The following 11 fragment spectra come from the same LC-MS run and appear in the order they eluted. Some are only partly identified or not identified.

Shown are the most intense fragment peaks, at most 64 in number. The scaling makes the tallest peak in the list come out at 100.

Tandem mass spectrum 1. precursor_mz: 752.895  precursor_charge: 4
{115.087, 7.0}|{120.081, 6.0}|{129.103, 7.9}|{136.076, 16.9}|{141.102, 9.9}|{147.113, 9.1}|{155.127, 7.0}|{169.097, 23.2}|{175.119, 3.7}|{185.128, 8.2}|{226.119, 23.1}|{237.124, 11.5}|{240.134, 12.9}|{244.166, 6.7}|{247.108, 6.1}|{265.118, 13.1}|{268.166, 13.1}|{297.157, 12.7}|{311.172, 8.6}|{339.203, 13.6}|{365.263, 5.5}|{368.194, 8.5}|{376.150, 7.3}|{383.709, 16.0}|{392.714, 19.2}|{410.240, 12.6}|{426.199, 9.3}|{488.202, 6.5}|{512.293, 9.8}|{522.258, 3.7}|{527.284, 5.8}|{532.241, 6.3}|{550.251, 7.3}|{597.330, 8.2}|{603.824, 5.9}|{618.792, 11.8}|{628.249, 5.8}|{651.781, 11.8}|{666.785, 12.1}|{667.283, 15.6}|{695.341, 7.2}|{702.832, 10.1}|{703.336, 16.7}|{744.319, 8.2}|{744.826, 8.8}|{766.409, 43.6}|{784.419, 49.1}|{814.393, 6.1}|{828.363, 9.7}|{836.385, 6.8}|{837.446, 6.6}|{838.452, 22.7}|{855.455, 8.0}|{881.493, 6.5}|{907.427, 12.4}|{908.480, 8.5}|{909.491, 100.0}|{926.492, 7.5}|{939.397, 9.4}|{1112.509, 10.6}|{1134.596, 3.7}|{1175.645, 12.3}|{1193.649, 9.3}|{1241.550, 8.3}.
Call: [Carbamyl]-ALQRPSAAAPQAENGPAAAPAVAAPAATEAPK (confidence 90%)
Modifications: carbamylation on the N-terminus; Formula: C129H210N40O43
Peak identities:
y(1)-H2O+: 129.10
internal AP-CO: 141.10
y(1)+: 147.11
internal AP: 169.10
internal PQ: 226.12
internal AAP: 240.13
y(2)+: 244.17
internal PAV: 268.17
internal APQ: 297.16
internal AAAP: 311.17
internal APAV: 339.20
internal AAPQ: 368.19
y(8)-H2O++: 383.71
y(8)++: 392.71
internal PAVAA: 410.24
internal PQAE: 426.20
b(4)+: 512.29
y(5)-H2O+: 527.28
y(13)++: 597.33
y(8)-H2O+: 766.41
y(8)+: 784.42
y(9)-H2O+: 837.45
b(8)+: 838.45
y(9)+: 855.46
a(9)+: 881.49
y(10)-H2O+: 908.48
b(9)+: 909.49
y(10)+: 926.49
b(11)+: 1134.60
y(13)-H2O+: 1175.65
y(13)+: 1193.65

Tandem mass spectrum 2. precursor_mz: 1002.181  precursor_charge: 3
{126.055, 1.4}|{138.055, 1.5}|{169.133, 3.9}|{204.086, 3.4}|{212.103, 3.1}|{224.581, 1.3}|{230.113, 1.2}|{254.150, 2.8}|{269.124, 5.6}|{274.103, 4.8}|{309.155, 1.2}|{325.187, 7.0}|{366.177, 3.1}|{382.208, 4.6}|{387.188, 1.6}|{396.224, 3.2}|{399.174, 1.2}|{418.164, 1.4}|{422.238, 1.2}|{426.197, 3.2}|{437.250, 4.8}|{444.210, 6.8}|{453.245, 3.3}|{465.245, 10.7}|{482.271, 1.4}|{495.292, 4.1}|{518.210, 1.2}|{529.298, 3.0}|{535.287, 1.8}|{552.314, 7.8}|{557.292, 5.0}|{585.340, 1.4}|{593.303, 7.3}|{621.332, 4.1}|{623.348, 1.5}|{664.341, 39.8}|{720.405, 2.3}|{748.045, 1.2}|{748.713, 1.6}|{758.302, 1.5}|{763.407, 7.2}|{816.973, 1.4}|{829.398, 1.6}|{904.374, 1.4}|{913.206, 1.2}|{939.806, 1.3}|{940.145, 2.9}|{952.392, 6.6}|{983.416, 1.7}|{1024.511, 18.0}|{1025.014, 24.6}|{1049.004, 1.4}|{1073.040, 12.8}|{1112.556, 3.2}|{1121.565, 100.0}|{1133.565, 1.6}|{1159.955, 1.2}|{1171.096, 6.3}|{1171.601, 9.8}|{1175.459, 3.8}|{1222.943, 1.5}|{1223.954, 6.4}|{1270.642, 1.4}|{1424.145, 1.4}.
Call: [Carbamyl]-PAGPVQAVPPPPPVPTEPKQPTEEEASSK (confidence 90%)
Modifications: carbamylation on the N-terminus; Formula: C133H210N34O45
Peak identities:
b(2)+: 212.10
internal GPV: 254.15
b(3)+: 269.12
internal PVQ: 325.19
b(4)+: 366.18
internal GPVQ: 382.21
internal PVQA: 396.22
a(5)+: 437.25
b(5)+: 465.25
internal PVQAV: 495.29
internal PKQPT: 552.31
internal PPPPPV: 585.34
b(6)+: 593.30
b(7)+: 664.34
b(8)+: 763.41
y(15)++: 829.40
y(19)++: 1024.51
y(19)++ isotope: 1025.01
y(20)++: 1073.04
y(21)-H2O++: 1112.56
y(21)++: 1121.57
y(22)++: 1171.10
y(22)++ isotope: 1171.60
y(24)++: 1270.64

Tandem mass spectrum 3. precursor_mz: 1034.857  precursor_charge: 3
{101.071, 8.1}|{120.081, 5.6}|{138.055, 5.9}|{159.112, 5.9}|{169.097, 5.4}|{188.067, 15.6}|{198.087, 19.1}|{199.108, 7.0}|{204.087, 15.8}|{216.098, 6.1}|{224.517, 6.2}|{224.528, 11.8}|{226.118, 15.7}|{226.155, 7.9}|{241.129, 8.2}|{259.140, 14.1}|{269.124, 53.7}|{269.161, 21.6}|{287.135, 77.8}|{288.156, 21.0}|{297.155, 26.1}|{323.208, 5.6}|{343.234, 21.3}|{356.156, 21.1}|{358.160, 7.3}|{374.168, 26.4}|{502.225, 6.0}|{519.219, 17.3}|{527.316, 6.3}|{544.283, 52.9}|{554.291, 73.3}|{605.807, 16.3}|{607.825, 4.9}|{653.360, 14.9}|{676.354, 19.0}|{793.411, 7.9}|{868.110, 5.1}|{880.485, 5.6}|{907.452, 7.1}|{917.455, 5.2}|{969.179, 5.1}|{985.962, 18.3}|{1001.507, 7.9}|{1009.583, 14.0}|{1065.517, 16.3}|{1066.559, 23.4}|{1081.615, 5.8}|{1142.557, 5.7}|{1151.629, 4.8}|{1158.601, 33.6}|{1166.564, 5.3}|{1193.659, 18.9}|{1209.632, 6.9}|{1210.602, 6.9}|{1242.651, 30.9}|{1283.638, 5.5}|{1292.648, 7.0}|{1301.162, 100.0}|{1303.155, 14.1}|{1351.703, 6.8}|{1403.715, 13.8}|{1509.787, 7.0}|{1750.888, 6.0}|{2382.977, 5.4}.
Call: [Carbamyl]-GSVSQPSTPSPPKPTGIFQTSANSSFEPVK (confidence 90%)
Modifications: carbamylation on the N-terminus; Formula: C136H212N36O47
Peak identities:
imm. Q: 101.07
imm. F: 120.08
b(2)+: 188.07
internal SQ-H2O: 198.09
internal TP: 199.11
internal SQ: 216.10
internal QP: 226.12
internal PK: 226.16
a(3)+: 259.14
b(3)-H2O+: 269.12
b(3)+: 287.14
internal PPK: 323.21
y(3)+: 343.23
b(4)-H2O+: 356.16
b(4)+: 374.17
b(5)+: 502.23
y(7)+: 793.41
y(8)+: 907.45
y(29)+++: 1001.51
y(10)+: 1065.52
y(20)++: 1066.56
y(22)++: 1158.60
y(11)+: 1166.56
y(25)-NH3++: 1292.65
y(25)++: 1301.16

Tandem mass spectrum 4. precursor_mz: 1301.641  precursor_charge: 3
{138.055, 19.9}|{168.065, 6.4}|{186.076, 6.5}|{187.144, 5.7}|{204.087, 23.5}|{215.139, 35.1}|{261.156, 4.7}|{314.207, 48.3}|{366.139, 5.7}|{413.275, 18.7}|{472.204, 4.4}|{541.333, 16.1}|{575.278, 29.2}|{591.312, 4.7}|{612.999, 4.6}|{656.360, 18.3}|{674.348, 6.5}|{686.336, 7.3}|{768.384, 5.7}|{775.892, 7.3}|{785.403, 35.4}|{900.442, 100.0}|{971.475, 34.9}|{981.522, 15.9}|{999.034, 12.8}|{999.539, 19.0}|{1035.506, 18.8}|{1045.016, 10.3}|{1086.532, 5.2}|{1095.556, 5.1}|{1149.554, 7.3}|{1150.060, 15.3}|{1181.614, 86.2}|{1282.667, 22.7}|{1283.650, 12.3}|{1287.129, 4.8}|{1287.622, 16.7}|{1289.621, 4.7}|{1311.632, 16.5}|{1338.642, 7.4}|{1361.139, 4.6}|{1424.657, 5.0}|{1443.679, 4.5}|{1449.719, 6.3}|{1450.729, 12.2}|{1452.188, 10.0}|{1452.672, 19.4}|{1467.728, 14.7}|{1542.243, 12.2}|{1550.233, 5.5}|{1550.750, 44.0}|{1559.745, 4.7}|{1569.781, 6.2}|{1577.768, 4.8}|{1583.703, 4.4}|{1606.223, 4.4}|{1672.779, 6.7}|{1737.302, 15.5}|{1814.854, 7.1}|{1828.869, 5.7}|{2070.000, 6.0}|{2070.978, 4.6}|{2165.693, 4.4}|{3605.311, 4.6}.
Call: TLVVQDEPVGGDTPASFTPYSTATGQTPLAPEVGGAENK selected as M+1 (confidence 90%)
Modifications: none; Formula: C170H265N43O62
Peak identities:
a(2)+: 187.14
b(2)+: 215.14
y(2)+: 261.16
b(3)+: 314.21
b(4)+: 413.28
internal VQDE: 472.20
b(5)+: 541.33
y(6)+: 575.28
y(12)++: 591.31
b(6)+: 656.36
y(7)+: 674.35
b(7)-NH3+: 768.38
y(16)-H2O++: 775.89
b(7)+: 785.40
y(9)+: 900.44
y(10)+: 971.48
b(9)+: 981.52
y(21)-H2O++: 1035.51
y(22)-NH3++: 1086.53
b(11)+: 1095.56
y(12)+: 1181.61
y(13)+: 1282.67
a(13)+: 1283.65
y(26)-H2O++: 1287.13
y(26)-NH3++: 1287.62
b(13)+: 1311.63
y(15)-H2O+: 1449.72
y(15)-NH3+: 1450.73
y(30)-H2O++: 1452.19
y(30)-NH3++: 1452.67
y(15)+: 1467.73
y(32)-H2O++: 1550.23
y(34)-NH3++: 1672.78
y(21)-H2O+: 2070.00
y(21)-NH3+: 2070.98

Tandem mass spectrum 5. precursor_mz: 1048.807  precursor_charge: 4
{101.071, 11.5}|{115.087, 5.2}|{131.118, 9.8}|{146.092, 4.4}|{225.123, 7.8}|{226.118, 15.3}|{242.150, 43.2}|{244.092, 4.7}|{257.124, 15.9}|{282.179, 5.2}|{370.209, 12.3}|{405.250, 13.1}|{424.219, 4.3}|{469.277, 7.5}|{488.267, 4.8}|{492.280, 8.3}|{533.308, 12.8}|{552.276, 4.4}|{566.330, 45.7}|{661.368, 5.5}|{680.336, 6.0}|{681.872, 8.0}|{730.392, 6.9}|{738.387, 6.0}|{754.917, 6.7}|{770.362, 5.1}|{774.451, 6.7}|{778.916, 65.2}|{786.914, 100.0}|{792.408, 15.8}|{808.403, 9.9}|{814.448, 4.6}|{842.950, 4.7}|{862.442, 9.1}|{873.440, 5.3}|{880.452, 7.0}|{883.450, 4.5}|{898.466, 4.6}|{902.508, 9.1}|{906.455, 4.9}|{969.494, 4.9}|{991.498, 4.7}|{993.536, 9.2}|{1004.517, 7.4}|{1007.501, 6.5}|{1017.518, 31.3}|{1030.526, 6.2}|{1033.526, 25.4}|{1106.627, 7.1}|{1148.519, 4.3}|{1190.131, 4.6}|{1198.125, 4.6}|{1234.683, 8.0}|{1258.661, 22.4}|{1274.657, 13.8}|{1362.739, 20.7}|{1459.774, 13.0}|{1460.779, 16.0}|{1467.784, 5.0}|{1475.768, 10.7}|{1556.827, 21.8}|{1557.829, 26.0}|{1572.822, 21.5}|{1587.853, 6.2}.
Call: LQPPPLQQM[Oxidation]PQPPTQQQVTILQQPPPLQAMQQPPPQK (confidence 80%); alternatively LQPPPLQQMPQPPTQQQVTILQQPPPLQAM[Oxidation]QQPPPQK (confidence 10%)
The peaks do not settle the modification site.
Peak identities (top candidate):
imm. Q: 101.07
b(2)-NH3+: 225.12
b(2)+: 242.15
internal LQQ: 370.21
internal PPPL: 405.25
internal QPPT: 424.22
y(4)+: 469.28
b(5)+: 533.31
internal PPTQQ: 552.28
y(5)+: 566.33
internal PPPLQQ: 661.37
internal PPTQQQ: 680.34
y(13)++: 730.39
b(7)+: 774.45
y(14)++: 778.92
y(15)++: 842.95
y(16)-NH3++: 898.47
b(8)+: 902.51
y(9)-NH3+: 1007.50
b(11)+: 1274.66
y(13)+: 1459.77
y(13)+ isotope: 1460.78
y(14)+: 1556.83
y(14)+ isotope: 1557.83

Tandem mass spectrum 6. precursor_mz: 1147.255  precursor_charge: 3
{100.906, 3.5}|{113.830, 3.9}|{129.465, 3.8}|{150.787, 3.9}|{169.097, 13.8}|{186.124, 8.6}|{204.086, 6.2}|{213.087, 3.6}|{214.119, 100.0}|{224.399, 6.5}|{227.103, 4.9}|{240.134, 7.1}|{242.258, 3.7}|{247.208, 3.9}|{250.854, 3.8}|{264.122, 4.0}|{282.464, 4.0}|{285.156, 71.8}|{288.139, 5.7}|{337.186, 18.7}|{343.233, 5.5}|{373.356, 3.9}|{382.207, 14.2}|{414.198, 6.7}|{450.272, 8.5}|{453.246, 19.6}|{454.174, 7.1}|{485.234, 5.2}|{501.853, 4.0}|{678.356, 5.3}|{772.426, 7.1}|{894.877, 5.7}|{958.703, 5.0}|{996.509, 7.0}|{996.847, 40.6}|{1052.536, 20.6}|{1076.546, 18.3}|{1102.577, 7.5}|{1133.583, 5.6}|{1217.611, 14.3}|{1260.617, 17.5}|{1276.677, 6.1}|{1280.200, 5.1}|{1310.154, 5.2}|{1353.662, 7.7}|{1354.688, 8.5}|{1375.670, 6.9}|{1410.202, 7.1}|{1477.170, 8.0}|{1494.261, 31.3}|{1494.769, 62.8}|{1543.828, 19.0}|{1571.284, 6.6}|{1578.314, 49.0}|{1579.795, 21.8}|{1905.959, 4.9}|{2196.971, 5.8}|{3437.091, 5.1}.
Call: [Carbamyl]-GIAPAPALSVSPQNNHSPDPGLSNLAASYLNPVK (confidence 90%)
Modifications: carbamylation on the N-terminus; Formula: C151H239N43O49
Peak identities:
internal AP: 169.10
a(2)+: 186.12
internal PD: 213.09
b(2)+: 214.12
internal APA: 240.13
b(3)+: 285.16
internal APAP: 337.19
y(3)+: 343.23
b(4)+: 382.21
internal PAPAL: 450.27
b(5)+: 453.25
y(15)++: 772.43
y(31)+++: 1052.54
y(24)++: 1260.62
y(12)+: 1276.68
y(25)++: 1310.15
y(26)++: 1353.66
y(27)++: 1410.20
y(29)++: 1494.26
y(29)++ isotope: 1494.77
y(15)+: 1543.83
y(31)++: 1578.31
b(16)-H2O+: 1579.80

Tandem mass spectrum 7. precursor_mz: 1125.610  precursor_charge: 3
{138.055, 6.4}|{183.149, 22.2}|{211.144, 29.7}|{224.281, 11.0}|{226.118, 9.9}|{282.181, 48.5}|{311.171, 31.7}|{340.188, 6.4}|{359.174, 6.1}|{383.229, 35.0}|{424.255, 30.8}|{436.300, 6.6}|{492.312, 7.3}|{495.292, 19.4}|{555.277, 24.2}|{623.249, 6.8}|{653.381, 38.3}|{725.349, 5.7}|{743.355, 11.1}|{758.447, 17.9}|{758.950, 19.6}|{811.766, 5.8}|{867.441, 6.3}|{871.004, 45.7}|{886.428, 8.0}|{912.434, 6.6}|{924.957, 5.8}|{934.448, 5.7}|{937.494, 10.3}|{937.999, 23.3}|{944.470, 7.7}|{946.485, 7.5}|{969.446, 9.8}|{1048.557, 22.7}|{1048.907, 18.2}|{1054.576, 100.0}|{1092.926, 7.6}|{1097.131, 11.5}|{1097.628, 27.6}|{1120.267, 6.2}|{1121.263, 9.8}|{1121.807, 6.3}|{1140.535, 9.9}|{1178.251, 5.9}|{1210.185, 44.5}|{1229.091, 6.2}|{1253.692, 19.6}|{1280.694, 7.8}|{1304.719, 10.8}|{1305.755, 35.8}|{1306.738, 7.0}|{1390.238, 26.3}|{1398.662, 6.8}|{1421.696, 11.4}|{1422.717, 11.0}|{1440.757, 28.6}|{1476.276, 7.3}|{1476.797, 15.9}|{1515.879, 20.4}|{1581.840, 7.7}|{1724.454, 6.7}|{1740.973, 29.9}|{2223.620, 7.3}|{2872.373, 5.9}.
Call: [Carbamyl]-GIPLATGDTSPEPELLPGAPLPPPKEVINGNIK (confidence 90%)
Modifications: carbamylation on the N-terminus; Formula: C152H248N38O48
Peak identities:
internal PGA: 226.12
internal PLA: 282.18
b(3)+: 311.17
internal PEL: 340.19
internal PLAT: 383.23
b(4)+: 424.26
b(5)+: 495.29
internal PLATGD: 555.28
y(12)++: 653.38
y(14)++: 758.45
y(14)++ isotope: 758.95
y(17)++: 871.00
y(31)+++: 1054.58
y(21)++: 1097.13
y(21)++ isotope: 1097.63
y(23)++: 1210.19
y(24)++: 1253.69
y(12)+: 1305.76
y(27)++: 1390.24
y(28)++: 1440.76
y(29)++: 1476.28
y(14)+: 1515.88
y(17)+: 1740.97

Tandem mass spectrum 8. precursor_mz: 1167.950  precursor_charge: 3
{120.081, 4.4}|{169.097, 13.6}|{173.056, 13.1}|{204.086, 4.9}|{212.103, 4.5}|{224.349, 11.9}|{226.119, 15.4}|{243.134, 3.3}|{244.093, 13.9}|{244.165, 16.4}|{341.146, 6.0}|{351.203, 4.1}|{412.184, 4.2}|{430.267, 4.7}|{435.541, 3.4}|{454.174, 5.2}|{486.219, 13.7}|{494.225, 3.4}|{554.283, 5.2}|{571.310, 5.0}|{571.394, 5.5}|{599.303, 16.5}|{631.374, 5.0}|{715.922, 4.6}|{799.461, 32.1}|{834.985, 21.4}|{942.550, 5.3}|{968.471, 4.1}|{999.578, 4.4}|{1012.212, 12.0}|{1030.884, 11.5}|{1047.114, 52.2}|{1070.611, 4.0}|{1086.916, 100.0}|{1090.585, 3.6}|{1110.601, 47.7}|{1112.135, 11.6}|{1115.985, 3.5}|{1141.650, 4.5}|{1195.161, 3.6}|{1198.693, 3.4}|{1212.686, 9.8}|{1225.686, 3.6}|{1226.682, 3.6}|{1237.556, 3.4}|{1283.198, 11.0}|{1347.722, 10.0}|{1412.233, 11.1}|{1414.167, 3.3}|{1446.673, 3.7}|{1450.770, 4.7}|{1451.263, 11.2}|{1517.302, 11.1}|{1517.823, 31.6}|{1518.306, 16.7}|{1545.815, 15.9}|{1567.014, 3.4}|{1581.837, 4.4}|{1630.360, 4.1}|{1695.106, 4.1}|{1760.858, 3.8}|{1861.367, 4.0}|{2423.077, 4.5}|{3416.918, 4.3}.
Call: [Carbamyl]-EAPAGPLEEDDLEPLTLAPAPAPRPPQDLIGLR (confidence 90%)
Modifications: carbamylation on the N-terminus; Formula: C155H249N41O51
Peak identities:
b(1)+: 173.06
internal PAG: 226.12
b(2)+: 244.09
b(3)+: 341.15
b(4)+: 412.18
y(5)+: 571.39
y(11)++: 631.37
y(15)++: 799.46
y(16)++: 834.99
y(20)++: 1047.11
y(31)+++: 1086.92
y(32)+++: 1110.60
y(23)++: 1225.69
y(24)++: 1283.20
y(25)++: 1347.72
y(26)++: 1412.23
y(28)++: 1517.30
y(29)++: 1545.82

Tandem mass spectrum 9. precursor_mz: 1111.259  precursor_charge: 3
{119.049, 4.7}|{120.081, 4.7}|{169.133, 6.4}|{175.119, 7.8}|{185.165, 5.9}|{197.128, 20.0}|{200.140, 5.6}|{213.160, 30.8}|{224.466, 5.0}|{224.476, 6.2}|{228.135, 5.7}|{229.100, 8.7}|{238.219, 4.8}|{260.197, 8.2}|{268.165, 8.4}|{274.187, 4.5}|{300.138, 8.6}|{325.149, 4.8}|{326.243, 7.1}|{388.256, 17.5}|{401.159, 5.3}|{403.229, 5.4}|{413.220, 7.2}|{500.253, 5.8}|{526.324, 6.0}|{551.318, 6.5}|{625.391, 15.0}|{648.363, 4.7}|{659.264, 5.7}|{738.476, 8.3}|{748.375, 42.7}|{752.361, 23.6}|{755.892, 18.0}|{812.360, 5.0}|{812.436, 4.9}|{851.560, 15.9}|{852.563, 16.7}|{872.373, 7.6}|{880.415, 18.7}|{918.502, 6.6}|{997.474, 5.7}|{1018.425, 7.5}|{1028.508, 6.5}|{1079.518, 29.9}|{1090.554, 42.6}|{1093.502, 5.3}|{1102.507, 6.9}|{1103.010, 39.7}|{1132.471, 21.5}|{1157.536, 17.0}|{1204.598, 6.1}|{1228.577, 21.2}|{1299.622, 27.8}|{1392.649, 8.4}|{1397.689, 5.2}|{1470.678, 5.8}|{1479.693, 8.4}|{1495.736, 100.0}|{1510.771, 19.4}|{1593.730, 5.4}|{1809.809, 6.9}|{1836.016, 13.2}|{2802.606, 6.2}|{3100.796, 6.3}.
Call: LVLPTTLLTAQENDVNLPVAAEDFSQYQLK selected as M+1 (confidence 90%)
Modifications: none; Formula: C150H240N36O49
Peak identities:
imm. F: 120.08
internal PV-CO: 169.13
a(2)+: 185.17
internal PV: 197.13
internal NL-CO: 200.14
b(2)+: 213.16
internal NL: 228.14
y(2)+: 260.20
internal PVA: 268.17
b(3)+: 326.24
y(3)+: 388.26
internal PTTLL: 526.32
y(4)+: 551.32
b(6)+: 625.39
b(7)+: 738.48
y(13)++: 748.38
b(8)+: 851.56
b(8)+ isotope: 852.56
y(8)+: 1028.51
y(9)+: 1157.54
y(10)+: 1228.58
y(11)+: 1299.62
y(13)+: 1495.74
b(17)+: 1836.02

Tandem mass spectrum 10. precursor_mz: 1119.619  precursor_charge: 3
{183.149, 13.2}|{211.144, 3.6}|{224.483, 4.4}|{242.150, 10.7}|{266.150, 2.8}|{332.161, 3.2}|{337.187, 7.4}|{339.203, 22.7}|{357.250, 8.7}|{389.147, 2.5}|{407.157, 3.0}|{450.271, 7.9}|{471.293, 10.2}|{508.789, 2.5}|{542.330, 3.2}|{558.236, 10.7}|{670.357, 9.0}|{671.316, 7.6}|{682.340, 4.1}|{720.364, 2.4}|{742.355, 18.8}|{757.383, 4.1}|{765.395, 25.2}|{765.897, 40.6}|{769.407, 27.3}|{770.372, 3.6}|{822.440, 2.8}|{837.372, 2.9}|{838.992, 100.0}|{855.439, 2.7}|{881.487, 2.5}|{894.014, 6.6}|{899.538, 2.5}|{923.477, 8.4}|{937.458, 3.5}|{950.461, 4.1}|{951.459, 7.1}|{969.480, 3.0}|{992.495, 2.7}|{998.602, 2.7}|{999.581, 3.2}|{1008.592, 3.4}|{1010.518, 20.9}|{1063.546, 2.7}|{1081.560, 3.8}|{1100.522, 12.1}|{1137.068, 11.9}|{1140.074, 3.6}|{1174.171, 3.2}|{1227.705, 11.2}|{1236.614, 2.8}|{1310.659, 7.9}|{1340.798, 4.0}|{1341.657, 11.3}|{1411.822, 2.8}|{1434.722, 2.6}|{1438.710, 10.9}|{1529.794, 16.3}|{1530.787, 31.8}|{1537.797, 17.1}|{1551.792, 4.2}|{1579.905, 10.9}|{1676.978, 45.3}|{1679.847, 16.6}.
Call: LQPPSGTELSPFSPIQPPAAITQVMLLANPLK selected as M+1 (confidence 90%)
Modifications: none; Formula: C154H251N37O44S
Peak identities:
internal PI-CO: 183.15
internal PI: 211.14
b(2)+: 242.15
internal PPA: 266.15
internal SPF: 332.16
internal PPAA: 337.19
b(3)+: 339.20
y(3)+: 357.25
y(8)++: 450.27
y(4)+: 471.29
y(5)+: 542.33
internal PFSPIQ: 670.36
y(16)++: 838.99
y(17)-H2O++: 894.01
y(8)+: 899.54
b(9)+: 923.48
b(10)-H2O+: 992.50
y(9)+: 998.60
y(19)-NH3++: 999.58
b(10)+: 1010.52
y(11)+: 1227.71
b(12)-H2O+: 1236.61
y(12)+: 1340.80
b(13)+: 1341.66
y(13)+: 1411.82
b(14)+: 1438.71
b(15)+: 1551.79
y(15)+: 1579.91
y(16)+: 1676.98
b(16)+: 1679.85

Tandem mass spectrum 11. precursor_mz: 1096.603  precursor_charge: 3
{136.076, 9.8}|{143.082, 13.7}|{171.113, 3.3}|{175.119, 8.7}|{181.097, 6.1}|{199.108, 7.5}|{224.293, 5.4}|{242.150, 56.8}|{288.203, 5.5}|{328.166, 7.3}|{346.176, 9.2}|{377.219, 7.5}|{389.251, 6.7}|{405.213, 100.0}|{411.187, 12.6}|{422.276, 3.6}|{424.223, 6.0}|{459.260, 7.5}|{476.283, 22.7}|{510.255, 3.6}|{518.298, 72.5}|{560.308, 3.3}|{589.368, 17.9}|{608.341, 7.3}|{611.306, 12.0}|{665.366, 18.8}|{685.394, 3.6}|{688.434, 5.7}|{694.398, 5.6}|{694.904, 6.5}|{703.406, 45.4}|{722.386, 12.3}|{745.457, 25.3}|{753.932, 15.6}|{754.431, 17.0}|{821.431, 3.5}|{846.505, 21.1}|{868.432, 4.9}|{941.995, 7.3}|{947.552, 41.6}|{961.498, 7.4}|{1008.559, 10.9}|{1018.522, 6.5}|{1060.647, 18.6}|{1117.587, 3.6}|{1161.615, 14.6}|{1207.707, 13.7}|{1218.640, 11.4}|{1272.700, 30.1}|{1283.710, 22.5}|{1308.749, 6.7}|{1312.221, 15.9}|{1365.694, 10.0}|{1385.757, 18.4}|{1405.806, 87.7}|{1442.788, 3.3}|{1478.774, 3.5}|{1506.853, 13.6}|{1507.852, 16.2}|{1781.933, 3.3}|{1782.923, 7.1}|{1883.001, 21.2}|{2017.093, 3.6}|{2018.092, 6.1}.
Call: [Carbamyl]-VVYIFGPPVKEPPTDVTPTFLTTGVLSTLR (confidence 99%)
Modifications: carbamylation on the N-terminus; Formula: C154H243N35O44
Peak identities:
imm. Y: 136.08
b(1)+: 143.08
internal PT-CO: 171.11
y(1)+: 175.12
internal PT-H2O: 181.10
internal PT: 199.11
b(2)+: 242.15
y(2)+: 288.20
internal PTF-H2O: 328.17
internal PTF: 346.18
a(3)+: 377.22
y(3)+: 389.25
b(3)+: 405.21
internal PPTD: 411.19
internal PPVK: 422.28
internal YIF: 424.22
y(4)-NH3+: 459.26
y(4)+: 476.28
internal PPTDV: 510.26
b(4)+: 518.30
internal PTFLT: 560.31
y(5)+: 589.37
internal PPTDVT: 611.31
b(5)+: 665.37
y(6)+: 688.43
y(13)-H2O++: 694.40
y(13)-H2O++ isotope: 694.90
y(13)++: 703.41
b(6)+: 722.39
y(7)+: 745.46
y(14)++: 753.93
y(14)++ isotope: 754.43
y(8)+: 846.51
b(17)++: 942.00
y(9)+: 947.55
y(19)++: 1008.56
y(11)+: 1207.71
b(11)+: 1272.70
y(24)++: 1283.71
y(12)+: 1308.75
y(25)++: 1312.22
y(26)++: 1385.76
y(13)+: 1405.81
y(14)+: 1506.85
y(14)+ isotope: 1507.85
b(16)+: 1781.93
b(17)+: 1883.00

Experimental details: The specimen is from Homo sapiens. Digestion protease: trypsin. The data were collected using HCD fragmentation.